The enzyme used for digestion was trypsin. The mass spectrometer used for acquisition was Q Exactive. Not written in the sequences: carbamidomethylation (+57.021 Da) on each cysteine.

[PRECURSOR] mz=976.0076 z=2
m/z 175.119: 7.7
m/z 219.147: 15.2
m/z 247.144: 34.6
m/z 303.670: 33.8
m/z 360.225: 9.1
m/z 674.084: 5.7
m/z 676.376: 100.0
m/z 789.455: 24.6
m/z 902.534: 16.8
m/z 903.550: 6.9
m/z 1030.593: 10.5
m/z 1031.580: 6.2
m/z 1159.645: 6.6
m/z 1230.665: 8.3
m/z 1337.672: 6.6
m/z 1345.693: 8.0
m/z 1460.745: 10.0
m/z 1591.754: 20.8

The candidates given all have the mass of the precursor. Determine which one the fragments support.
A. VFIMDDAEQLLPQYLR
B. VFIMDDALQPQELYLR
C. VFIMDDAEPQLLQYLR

A, sequence VFIMDDAEQLLPQYLR.

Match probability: 99%
Marked peaks:
175.12,y1
219.15,a2
247.14,b2
360.23,b3
676.38,y5
789.46,y6
902.53,y7
1030.59,y8
1159.65,y9
1230.67,y10
1345.69,y11
1460.75,y12
1591.75,y13